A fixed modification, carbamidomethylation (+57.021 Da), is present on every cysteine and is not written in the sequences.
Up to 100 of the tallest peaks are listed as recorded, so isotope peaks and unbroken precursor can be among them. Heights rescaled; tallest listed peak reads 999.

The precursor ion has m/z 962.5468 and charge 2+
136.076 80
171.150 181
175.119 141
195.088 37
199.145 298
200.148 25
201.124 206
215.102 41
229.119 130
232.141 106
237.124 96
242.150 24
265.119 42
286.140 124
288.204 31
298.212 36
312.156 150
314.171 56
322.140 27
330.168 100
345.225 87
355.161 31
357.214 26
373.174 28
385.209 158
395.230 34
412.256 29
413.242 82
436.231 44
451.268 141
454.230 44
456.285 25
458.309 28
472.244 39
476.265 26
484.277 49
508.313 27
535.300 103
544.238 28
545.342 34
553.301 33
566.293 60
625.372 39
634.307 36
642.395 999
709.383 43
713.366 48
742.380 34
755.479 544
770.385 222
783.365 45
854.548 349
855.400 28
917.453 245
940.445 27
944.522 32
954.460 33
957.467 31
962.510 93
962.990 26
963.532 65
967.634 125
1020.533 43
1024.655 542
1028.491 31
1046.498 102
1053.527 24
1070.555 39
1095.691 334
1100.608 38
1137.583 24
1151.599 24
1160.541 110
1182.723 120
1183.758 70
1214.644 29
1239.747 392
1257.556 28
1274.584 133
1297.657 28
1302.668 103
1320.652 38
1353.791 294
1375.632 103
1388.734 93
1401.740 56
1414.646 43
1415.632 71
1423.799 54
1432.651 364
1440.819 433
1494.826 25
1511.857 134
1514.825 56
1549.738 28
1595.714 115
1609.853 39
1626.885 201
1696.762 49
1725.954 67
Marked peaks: 175.119 is y1 | 232.141 is y2 | 345.225 is y3 | 458.309 is y4 | 545.342 is y5 | 642.395 is y6 | 755.479 is y7 | 854.548 is y8 | 967.634 is y9 | 1024.655 is y10 | 1095.691 is y11 | 1182.723 is y12 | 1239.747 is y13 | 1353.791 is y14 | 1440.819 is y15 | 1511.857 is y16 | 1626.885 is y17 | 1725.954 is y18 | 199.145 is b2 | 298.212 is b3 | 413.242 is b4 | 484.277 is b5 | 742.380 is b8 | 957.467 is b11 | 1070.555 is b12 | 625.372 is y6-NH3 | 1423.799 is y15-NH3 | 1494.826 is y16-NH3 | 1609.853 is y17-NH3 | 395.230 is b4-H2O | 553.301 is b6-H2O | 940.445 is b11-NH3 | 1053.527 is b12-NH3 | 1151.599 is b13-H2O | 171.150 is a2 | 456.285 is a5 | 201.124 is internal-SL | 215.102 is internal-VD | 242.150 is internal-AGL | 286.140 is internal-VDA | 314.171 is internal-VVD | 373.174 is internal-VDAS | 385.209 is internal-VVDA | 200.148 is b2+i
Leading candidate: VVVDASNGSAGLVLPSLLGR
Reliability: 99%
Elemental formula: C84H146N24O27
Precursor mass error: +0.1 ppm
Explained intensity: 63%
Protein match: D-glycero-alpha-D-manno-heptose 1-phosphate guanylyltransferase (hddC2, A0ABY3ZGF4)
Position in protein: 553-572
Neutral mass: 1923.079 Da
Residues whose order the peaks leave open: none

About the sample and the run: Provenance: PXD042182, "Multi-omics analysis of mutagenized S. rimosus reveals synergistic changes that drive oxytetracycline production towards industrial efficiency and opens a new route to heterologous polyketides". Source organism: Streptomyces rimosus subsp. rimosus. Conditions of this sample: material: cells. Proteins were subjected to digestion with trypsin. The experiment used Q Exactive HF as its mass spectrometer. Note that fragments of known charge are reported as if singly charged.